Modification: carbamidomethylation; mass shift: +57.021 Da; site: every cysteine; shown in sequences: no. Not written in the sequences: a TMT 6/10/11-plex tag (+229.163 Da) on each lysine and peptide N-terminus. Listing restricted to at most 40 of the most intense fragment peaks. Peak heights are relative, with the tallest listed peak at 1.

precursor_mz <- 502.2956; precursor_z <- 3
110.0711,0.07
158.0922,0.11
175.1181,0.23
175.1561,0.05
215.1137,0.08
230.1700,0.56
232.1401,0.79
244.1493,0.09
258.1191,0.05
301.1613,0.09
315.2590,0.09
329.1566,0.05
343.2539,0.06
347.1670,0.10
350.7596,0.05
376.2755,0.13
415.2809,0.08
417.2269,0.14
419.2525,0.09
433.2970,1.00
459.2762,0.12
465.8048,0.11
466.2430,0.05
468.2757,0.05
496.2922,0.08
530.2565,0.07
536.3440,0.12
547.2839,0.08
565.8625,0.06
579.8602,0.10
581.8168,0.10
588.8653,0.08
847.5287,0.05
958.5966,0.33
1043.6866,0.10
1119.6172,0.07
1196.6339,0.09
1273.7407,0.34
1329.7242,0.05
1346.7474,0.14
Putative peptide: IKEELSN[Deamidated]GR
ID confidence: 0.99
Close rivals: nothing close
Chemical formula: C59[13C]8H115N15[15N]2O21
Calculated monoisotopic mass: 1503.8663 Da
Precursor mass error: -0.9 ppm
Cleavages seen: 8 of 8
Neutral mass: 1503.865 Da
Annotation:
ion	m/z
y1	175.1181
y2	232.1401
y3	347.1670
y5	547.2839
y8²⁺	581.8168
b1	343.2539
b2²⁺	350.7596
b3²⁺	415.2809
b4	958.5966
b5²⁺	536.3440
b6²⁺	579.8602
b7	1273.7407
y1-NH3	158.0922
y2-NH3	215.1137
y3-H2O	329.1566
y5-NH3	530.2565
a1	315.2590
parent-H2O³⁺	496.2922
intact tag	230.1700

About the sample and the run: Digestion protease: trypsin. The peptides were measured on Orbitrap Fusion Lumos.